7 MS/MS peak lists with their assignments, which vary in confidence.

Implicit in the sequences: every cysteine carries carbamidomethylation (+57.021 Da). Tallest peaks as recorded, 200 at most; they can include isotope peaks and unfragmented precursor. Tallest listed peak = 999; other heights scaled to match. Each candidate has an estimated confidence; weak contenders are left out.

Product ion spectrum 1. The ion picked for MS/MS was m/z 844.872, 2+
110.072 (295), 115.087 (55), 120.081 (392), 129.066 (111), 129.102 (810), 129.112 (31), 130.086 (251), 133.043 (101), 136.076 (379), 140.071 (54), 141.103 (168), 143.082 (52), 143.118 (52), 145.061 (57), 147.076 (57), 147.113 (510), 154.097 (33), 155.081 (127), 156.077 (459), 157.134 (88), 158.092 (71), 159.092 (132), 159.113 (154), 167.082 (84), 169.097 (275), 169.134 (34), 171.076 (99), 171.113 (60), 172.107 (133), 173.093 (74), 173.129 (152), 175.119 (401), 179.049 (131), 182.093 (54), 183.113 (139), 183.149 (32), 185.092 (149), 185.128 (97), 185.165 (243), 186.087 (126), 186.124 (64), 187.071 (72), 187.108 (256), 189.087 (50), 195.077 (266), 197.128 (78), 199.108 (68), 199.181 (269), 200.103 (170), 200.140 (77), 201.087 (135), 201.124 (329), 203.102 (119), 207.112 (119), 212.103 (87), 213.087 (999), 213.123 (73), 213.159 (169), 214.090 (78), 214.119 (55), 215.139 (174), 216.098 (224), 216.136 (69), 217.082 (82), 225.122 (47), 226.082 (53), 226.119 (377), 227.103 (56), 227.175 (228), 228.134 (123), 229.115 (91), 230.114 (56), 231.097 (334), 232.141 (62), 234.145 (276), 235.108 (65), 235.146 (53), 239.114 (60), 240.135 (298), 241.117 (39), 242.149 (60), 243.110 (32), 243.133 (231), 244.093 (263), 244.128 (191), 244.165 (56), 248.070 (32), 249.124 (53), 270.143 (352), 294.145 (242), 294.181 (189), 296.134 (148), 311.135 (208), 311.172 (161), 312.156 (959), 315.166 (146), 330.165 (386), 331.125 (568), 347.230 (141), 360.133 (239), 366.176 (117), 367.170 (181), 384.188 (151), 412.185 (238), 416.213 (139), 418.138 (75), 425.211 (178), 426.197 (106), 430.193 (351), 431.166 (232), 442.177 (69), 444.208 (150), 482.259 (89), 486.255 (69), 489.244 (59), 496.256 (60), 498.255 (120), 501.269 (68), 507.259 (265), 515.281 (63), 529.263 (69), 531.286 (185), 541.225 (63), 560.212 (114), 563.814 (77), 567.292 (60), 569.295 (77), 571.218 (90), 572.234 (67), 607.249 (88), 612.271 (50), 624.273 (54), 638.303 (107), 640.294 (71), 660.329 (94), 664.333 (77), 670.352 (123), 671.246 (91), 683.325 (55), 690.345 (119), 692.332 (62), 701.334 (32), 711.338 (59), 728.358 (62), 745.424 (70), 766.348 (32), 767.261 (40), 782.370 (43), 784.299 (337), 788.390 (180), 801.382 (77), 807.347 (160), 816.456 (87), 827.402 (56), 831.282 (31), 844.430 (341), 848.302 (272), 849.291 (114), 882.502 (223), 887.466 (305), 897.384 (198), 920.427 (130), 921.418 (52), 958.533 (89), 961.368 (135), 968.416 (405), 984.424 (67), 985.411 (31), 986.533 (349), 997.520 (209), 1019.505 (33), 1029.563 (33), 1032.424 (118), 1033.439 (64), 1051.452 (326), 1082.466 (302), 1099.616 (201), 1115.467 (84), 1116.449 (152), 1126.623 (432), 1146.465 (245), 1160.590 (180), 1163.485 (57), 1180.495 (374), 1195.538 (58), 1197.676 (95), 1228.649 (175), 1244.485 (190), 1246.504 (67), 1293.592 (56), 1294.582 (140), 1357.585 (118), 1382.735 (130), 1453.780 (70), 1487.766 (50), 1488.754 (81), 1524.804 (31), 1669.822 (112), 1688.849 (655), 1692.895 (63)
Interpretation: VSGADINAICQEAGM(ox)H, probability 0.99
Modifications: oxidation on M15 | Monoisotopic mass: 1687.7294 Da
Fragment matches: 156.08: y1; 360.13: y3; 431.17: y4; 560.21: y5; 848.30: y7; 1032.42: y9; 1146.47: y10; 187.11: b2; 244.13: b3; 315.17: b4; 430.19: b5; 728.36: b8; 239.11: y2-64; 296.13: y3-64; 367.17: y4-64; 624.27: y6-64; 671.25: y6-17; 784.30: y7-64; 831.28: y7-17; 897.38: y8-64; 1082.47: y10-64; 169.10: b2-18; 226.12: b3-18; 412.19: b5-18; 640.29: b7-17; 159.11: a2; 216.14: a3; 110.07: imm H; 133.04: imm C(cam)

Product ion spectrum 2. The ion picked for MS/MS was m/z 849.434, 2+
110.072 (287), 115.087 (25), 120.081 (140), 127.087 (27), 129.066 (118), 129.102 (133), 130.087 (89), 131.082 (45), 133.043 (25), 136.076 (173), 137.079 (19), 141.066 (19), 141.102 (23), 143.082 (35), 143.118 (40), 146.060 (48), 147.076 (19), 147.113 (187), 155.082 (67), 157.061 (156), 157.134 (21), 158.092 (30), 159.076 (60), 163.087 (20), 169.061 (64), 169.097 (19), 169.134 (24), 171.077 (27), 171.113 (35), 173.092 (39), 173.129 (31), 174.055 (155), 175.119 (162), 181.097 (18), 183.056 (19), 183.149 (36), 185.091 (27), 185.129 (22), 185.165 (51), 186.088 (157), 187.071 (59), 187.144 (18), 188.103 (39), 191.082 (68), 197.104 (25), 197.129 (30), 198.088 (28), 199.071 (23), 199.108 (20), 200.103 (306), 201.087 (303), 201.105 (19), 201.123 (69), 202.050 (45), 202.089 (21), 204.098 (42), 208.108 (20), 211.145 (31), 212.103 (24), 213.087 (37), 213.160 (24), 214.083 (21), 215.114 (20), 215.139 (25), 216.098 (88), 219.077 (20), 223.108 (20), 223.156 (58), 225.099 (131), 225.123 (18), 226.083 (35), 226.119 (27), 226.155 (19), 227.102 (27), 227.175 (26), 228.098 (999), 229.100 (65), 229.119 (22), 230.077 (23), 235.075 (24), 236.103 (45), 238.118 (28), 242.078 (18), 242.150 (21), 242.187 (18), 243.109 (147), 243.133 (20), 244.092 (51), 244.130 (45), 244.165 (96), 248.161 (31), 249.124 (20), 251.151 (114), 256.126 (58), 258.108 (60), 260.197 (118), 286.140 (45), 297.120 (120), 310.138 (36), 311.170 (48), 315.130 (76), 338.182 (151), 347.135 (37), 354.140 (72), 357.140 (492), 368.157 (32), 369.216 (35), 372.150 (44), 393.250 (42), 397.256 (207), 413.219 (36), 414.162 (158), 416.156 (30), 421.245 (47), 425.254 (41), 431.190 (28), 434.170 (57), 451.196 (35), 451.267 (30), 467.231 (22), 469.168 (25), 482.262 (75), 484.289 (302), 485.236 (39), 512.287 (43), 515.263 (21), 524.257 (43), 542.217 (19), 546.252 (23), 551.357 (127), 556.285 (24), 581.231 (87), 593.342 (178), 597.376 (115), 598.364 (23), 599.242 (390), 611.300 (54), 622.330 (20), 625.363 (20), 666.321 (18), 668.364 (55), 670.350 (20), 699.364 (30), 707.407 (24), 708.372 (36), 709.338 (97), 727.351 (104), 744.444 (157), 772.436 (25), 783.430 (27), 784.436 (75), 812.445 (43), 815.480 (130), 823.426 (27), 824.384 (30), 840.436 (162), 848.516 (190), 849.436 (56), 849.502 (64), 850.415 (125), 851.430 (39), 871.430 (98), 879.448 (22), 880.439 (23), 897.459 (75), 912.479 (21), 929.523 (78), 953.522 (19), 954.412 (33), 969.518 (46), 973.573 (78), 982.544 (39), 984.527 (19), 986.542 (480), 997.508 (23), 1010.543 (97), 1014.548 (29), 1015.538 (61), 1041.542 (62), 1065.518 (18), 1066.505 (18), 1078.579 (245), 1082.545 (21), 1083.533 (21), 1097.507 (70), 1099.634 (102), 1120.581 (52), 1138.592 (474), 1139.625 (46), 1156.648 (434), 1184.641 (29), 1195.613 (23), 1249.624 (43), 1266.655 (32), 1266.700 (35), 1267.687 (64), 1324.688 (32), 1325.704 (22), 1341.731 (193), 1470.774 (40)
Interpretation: (fo)-GAAEGQGLGNAFLSHIK, probability 0.90
Modifications: formylation on the N-terminus | Monoisotopic mass: 1696.8533 Da
Fragment matches: 147.11: y1; 260.20: y2; 397.26: y3; 484.29: y4; 597.38: y5; 744.44: y6; 815.48: y7; 929.52: y8; 986.54: y9; 1099.63: y10; 1156.65: y11; 1341.73: y13; 1470.77: y14; 157.06: b2; 228.10: b3; 357.14: b4; 414.16: b5; 542.22: b6; 599.24: b7; 129.10: y1-18; 130.09: y1-17; 242.19: y2-18; 969.52: y9-17; 1139.63: y11-17; 1266.70: y12-18; 1267.69: y12-17; 581.23: b7-18; 129.07: a2; 200.10: a3; 840.44: parent-18^2; 849.44: parent^2; 115.09: int. AA-28; 143.08: int. AA; 143.12: int. GL-28; 158.09: int. GQ-28; 159.08: int. EG-28; 169.06: int. EG-18; 171.11: int. GL; 173.09: int. AE-28; 173.13: int. LS-28; 186.09: int. GQ; 187.07: int. EG; 197.10: int. SH-28; 201.09: int. AE; 201.12: int. LS; 223.16: int. HI-28; 225.10: int. SH; 243.11: int. GQG; 251.15: int. HI; 258.11: int. AEG; 297.12: int. EGQ-18; 315.13: int. EGQ; 338.18: int. LSH; 372.15: int. EGQG; 451.27: int. LSHI; 110.07: imm H; 120.08: imm F; 201.11: a3 isotope; 229.10: b3 isotope

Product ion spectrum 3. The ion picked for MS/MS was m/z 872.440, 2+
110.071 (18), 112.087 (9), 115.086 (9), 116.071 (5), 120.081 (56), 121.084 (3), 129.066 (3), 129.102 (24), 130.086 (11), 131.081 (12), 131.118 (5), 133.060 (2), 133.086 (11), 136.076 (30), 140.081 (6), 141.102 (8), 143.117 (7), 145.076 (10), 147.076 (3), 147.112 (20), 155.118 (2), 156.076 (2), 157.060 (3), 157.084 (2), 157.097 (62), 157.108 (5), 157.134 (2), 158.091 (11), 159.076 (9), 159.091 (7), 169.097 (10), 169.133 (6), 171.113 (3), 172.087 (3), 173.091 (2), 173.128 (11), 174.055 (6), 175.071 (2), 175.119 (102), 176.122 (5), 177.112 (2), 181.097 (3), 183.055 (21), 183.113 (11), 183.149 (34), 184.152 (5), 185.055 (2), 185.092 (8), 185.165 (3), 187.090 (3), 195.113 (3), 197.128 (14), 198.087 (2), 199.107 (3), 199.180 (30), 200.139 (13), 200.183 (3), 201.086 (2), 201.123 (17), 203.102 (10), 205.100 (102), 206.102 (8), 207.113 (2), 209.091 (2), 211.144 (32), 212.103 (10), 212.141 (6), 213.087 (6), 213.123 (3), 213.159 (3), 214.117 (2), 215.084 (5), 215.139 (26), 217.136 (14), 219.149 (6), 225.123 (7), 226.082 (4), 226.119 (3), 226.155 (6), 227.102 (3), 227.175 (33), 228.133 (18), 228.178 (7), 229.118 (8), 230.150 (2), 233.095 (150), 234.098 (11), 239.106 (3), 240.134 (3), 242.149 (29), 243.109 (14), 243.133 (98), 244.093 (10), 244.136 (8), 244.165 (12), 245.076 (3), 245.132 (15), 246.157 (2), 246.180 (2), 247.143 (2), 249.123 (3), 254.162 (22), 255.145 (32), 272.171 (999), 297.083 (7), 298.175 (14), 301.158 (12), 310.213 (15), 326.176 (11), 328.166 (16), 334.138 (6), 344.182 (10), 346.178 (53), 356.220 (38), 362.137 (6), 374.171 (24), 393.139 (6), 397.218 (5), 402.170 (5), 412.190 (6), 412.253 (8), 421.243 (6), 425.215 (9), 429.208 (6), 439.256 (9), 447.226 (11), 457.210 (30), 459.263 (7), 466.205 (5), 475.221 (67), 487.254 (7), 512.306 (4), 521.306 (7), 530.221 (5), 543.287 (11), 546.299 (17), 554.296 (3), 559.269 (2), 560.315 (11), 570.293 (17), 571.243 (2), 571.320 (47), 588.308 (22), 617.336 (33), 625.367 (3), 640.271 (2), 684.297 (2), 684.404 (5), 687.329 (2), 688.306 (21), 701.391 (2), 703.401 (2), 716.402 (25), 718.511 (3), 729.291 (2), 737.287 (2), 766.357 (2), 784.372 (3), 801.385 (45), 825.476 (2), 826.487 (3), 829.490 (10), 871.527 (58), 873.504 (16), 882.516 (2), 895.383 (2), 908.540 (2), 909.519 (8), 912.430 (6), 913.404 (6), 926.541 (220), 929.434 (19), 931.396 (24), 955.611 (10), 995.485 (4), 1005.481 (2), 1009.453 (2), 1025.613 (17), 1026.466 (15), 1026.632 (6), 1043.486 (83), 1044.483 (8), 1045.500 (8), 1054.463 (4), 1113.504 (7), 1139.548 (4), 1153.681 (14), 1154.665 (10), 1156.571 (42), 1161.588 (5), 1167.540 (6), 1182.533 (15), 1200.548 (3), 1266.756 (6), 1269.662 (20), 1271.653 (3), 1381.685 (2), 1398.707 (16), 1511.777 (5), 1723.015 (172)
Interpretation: TMLELINQLD(-h2o)GFDPR, probability 0.45; TMLELINQLDGFD(-h2o)PR, probability 0.45
The peaks do not settle the modification site.
Fragment matches, assuming the first: 175.12: y1; 272.17: y2; 688.31: y6; 801.39: y7; 929.43: y8; 1043.49: y9; 1156.57: y10; 1269.66: y11; 1398.71: y12; 1511.78: y13; 233.10: b2; 346.18: b3; 475.22: b4; 588.31: b5; 701.39: b6; 157.11: y1-18; 158.09: y1-17; 254.16: y2-18; 255.15: y2-17; 784.37: y7-17; 912.43: y8-17; 1026.47: y9-17; 1139.55: y10-17; 1381.69: y12-17; 215.08: b2-18; 328.17: b3-18; 457.21: b4-18; 570.29: b5-18; 205.10: a2; 447.23: a4; 560.32: a5; 185.09: int. DP-28; 199.18: int. LI-28; 200.14: int. IN-28; 213.09: int. DP; 215.14: int. LE-28; 217.14: int. ML-28; 225.12: int. LE-18; 227.18: int. LI; 228.13: int. IN; 242.15: int. QL; 243.11: int. NQ; 243.13: int. LE; 245.13: int. ML; 356.22: int. LEL; 374.17: int. MLE; 487.25: int. MLEL; 112.09: imm R-17; 120.08: imm F; 121.08: imm F isotope; 176.12: y1 isotope; 200.18: int. LI-28 isotope; 206.10: a2 isotope; 228.18: int. LI isotope; 234.10: b2 isotope; 244.14: int. LE isotope; 1044.48: y9 isotope

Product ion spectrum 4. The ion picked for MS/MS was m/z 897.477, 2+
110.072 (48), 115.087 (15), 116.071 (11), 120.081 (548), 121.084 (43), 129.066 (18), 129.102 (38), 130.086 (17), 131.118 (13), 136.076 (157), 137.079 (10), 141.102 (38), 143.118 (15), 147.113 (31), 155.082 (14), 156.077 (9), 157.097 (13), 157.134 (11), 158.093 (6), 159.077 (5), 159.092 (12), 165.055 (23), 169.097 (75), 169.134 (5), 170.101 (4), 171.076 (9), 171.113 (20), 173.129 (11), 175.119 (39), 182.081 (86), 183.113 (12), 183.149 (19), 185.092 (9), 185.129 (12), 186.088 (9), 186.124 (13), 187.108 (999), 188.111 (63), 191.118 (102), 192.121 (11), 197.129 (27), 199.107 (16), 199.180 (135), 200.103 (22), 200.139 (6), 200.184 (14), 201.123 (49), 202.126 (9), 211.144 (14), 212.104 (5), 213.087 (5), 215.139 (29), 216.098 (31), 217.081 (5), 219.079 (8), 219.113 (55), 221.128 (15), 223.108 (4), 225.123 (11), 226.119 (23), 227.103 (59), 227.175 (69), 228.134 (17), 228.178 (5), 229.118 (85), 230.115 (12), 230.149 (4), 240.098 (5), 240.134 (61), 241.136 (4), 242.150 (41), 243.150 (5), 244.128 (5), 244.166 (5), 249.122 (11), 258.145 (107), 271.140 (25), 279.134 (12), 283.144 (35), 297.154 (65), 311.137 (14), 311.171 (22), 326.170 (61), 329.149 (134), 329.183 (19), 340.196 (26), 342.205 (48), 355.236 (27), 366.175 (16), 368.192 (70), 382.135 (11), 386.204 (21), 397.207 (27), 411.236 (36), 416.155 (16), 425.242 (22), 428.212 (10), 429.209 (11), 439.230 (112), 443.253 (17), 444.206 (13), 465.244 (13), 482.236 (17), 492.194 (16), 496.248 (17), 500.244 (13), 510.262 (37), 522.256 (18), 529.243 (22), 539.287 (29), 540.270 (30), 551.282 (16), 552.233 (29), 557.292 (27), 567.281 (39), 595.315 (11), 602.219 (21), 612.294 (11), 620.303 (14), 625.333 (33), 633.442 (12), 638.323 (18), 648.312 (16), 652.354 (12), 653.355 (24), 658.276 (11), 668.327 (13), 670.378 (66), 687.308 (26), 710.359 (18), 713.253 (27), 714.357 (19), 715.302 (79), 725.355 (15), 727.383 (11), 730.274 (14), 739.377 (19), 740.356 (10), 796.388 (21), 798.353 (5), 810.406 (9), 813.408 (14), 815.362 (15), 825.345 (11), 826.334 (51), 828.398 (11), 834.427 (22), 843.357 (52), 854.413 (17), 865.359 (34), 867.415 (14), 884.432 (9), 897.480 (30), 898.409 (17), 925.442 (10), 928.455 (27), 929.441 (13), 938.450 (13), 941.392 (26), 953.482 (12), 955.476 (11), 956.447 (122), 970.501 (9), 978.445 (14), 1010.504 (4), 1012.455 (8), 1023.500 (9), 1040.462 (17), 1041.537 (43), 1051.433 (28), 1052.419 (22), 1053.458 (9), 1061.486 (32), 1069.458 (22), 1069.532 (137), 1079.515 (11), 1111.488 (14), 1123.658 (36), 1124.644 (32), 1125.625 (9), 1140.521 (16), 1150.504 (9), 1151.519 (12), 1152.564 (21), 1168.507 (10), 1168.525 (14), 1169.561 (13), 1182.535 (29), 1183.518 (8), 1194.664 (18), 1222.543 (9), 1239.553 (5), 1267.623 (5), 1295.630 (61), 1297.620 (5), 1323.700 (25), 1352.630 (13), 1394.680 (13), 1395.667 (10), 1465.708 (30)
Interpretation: DLITNIGSGVGAAPAAGAAPA, probability 0.99
Modifications: none | Monoisotopic mass: 1792.9319 Da
Fragment matches: 187.11: y2; 258.15: y3; 329.18: y4; 386.20: y5; 625.33: y8; 229.12: b2; 342.21: b3; 443.25: b4; 557.29: b5; 670.38: b6; 169.10: y2-18; 240.13: y3-18; 311.17: y4-18; 425.24: b4-18; 539.29: b5-18; 540.27: b5-17; 653.36: b6-17; 953.48: b10-17; 1010.50: b11-17; 201.12: a2; 897.48: parent^2; 200.10: int. GAA; 226.12: int. SGV-18; 228.13: int. VGA; 244.13: int. SGV; 271.14: int. AAGA; 297.15: int. GAAP; 368.19: int. PAAGA; 439.23: int. PAAGAA; 170.10: y2-18 isotope; 188.11: y2 isotope; 202.13: a2 isotope; 241.14: y3-18 isotope

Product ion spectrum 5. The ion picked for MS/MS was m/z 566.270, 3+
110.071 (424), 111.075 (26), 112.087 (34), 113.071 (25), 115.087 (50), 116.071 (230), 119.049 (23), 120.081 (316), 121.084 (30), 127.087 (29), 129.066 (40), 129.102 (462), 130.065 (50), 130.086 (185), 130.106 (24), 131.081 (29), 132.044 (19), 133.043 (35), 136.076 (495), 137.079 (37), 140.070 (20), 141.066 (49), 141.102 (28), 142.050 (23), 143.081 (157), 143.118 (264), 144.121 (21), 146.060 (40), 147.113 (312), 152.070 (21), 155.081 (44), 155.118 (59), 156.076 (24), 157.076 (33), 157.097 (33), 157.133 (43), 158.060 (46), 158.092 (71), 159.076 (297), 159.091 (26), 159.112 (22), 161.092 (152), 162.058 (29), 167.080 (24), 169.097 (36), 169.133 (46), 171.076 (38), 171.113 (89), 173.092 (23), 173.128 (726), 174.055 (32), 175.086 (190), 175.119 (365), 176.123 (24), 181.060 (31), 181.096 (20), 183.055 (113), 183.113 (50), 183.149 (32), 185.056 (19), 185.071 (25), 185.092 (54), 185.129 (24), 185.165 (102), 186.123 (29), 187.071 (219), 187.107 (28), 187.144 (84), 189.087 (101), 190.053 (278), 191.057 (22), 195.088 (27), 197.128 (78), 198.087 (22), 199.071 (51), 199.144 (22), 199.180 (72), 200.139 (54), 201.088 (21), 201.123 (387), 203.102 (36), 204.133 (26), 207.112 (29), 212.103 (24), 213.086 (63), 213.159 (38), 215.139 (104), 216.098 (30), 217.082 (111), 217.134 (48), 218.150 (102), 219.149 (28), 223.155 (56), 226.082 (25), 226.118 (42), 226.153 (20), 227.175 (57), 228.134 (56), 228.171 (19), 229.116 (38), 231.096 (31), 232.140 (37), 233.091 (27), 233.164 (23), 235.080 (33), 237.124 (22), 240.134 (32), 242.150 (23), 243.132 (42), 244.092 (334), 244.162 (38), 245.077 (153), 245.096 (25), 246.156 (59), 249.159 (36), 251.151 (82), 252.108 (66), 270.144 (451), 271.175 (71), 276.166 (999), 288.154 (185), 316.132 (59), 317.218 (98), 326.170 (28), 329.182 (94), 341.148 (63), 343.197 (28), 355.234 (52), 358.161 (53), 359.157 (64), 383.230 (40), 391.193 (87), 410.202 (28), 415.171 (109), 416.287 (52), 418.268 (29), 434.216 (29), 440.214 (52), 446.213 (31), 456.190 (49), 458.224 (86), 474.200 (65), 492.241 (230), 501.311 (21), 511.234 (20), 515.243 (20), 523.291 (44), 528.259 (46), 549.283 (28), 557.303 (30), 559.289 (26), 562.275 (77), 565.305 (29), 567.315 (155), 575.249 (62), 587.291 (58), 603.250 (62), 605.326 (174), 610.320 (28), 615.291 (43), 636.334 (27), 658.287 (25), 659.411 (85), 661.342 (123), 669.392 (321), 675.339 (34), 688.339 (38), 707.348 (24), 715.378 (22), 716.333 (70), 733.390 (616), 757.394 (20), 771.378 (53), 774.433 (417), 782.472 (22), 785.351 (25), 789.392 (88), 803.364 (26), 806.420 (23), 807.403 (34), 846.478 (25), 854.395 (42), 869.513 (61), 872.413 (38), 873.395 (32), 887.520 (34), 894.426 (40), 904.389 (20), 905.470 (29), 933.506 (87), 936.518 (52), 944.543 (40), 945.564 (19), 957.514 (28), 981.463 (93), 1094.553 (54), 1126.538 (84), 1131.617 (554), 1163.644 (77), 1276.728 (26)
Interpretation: STYNHLSSW(ox)LTDTR, probability 0.70; another sequence or form, probability 0.30
Fragment matches: 175.12: y1; 276.17: y2; 391.19: y3; 492.24: y4; 605.33: y5; 807.40: y6; 894.43: y7; 981.46: y8; 1094.55: y9; 189.09: b2; 603.25: b5; 716.33: b6; 803.36: b7; 158.09: y1-17; 789.39: y6-18; 171.08: b2-18; 785.35: b7-18; 161.09: a2; 688.34: a6; 270.14: int. LSS-18; 288.15: int. LSS; 415.17: int. YNH; 528.26: int. YNHL; 110.07: imm H; 112.09: imm R-17; 136.08: imm Y; 159.09: imm W; 111.08: imm H isotope; 137.08: imm Y isotope; 176.12: y1 isotope

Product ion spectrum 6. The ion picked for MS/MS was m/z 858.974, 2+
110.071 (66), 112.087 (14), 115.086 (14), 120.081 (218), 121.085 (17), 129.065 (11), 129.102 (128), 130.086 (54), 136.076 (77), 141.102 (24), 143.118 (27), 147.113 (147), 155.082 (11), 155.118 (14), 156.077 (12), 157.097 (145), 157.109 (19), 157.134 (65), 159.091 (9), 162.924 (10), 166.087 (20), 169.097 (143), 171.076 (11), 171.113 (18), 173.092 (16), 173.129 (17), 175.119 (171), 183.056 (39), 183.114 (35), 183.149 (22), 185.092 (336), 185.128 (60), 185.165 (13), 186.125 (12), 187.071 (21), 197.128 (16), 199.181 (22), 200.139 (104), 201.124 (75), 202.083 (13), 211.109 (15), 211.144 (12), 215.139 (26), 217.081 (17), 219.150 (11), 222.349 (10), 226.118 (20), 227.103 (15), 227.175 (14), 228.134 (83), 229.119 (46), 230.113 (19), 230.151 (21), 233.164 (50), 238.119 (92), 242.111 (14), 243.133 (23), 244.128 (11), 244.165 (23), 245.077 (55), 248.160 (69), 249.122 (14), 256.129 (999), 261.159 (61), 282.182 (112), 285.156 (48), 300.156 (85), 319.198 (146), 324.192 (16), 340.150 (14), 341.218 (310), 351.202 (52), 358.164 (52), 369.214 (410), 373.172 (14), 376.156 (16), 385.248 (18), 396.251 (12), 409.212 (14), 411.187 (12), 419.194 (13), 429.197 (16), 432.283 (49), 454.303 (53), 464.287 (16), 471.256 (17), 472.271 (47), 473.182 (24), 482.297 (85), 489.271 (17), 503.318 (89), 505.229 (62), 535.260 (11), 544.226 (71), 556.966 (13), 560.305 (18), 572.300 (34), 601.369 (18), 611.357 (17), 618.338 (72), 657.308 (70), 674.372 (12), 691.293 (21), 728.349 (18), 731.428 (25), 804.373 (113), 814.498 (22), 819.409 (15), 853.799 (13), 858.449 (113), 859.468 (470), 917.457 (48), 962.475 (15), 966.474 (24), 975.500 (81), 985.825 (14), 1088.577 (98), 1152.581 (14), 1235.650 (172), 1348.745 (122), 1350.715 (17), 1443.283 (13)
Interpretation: SPAIIFIDEIDAIATK, probability 0.99
Modifications: none | Monoisotopic mass: 1715.9346 Da
Fragment matches: 147.11: y1; 248.16: y2; 319.20: y3; 432.28: y4; 503.32: y5; 731.43: y7; 975.50: y9; 1088.58: y10; 1235.65: y11; 1348.75: y12; 185.09: b2; 256.13: b3; 369.21: b4; 482.30: b5; 129.10: y1-18; 130.09: y1-17; 230.15: y2-18; 238.12: b3-18; 351.20: b4-18; 464.29: b5-18; 611.36: b6-18; 157.10: a2; 228.13: a3; 341.22: a4; 454.30: a5; 141.10: int. PA-28; 155.08: int. AT-18; 157.13: int. AI-28; 169.10: int. PA; 173.09: int. AT; 185.13: int. AI; 187.07: int. DA; 199.18: int. II-28; 201.12: int. ID-28; 215.14: int. EI-28; 217.08: int. DE-28; 227.18: int. II; 229.12: int. ID; 233.16: int. IF-28; 243.13: int. EI; 245.08: int. DE; 261.16: int. IF; 282.18: int. PAI; 300.16: int. IDA; 340.15: int. IDE-18; 358.16: int. IDE; 429.20: int. EIDA; 489.27: int. IFID; 505.23: int. FIDE; 120.08: imm F; 121.09: imm F isotope

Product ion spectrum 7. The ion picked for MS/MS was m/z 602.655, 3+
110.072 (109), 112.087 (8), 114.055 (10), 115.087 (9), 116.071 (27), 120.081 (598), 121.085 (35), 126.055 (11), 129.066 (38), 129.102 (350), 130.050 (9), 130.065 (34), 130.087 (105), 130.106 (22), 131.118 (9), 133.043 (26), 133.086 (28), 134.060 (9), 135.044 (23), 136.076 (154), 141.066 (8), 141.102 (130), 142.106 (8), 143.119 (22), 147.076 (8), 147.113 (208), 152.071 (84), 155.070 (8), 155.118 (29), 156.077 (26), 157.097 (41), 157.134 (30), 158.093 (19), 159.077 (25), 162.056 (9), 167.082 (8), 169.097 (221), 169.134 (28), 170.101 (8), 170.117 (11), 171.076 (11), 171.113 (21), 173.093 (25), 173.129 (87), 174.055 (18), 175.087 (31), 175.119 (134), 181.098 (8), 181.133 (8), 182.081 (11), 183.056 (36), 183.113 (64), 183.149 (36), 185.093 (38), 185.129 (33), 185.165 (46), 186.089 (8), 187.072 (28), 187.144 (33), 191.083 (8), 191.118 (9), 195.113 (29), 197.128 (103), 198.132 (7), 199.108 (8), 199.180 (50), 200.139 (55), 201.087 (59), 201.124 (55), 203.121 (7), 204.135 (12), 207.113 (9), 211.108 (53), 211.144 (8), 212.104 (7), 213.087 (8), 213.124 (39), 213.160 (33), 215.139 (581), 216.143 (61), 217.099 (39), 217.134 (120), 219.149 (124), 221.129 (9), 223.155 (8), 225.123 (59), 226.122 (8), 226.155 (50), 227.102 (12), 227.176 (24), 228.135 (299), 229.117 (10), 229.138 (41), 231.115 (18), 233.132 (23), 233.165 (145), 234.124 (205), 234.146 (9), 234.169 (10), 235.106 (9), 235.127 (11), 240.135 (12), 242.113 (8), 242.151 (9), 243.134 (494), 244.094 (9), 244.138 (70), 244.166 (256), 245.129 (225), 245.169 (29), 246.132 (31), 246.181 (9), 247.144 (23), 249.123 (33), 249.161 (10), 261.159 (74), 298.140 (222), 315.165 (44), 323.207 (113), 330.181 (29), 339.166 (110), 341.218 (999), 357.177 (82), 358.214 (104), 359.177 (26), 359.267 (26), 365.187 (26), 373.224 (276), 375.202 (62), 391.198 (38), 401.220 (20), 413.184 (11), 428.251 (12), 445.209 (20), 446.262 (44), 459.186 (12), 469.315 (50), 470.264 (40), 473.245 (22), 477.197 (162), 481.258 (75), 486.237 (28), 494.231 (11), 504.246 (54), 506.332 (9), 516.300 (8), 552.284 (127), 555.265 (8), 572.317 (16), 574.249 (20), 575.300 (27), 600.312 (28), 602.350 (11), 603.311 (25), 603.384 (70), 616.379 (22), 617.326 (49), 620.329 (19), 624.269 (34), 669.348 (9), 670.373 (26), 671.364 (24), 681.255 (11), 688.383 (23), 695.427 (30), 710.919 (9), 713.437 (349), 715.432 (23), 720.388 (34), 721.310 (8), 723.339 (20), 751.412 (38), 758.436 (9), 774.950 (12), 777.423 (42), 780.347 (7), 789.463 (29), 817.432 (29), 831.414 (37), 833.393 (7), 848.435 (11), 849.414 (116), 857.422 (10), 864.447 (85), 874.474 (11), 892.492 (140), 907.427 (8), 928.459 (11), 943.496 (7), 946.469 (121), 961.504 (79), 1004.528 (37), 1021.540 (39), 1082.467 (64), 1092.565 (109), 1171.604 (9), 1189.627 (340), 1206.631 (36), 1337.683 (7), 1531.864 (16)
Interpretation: no reliable match

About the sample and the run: The study's record names Spodoptera frugiperda and Trichoplusia ni. The peptides result from digestion with trypsin. Fragment peaks have been charge-reduced to 1+ wherever their charge could be determined.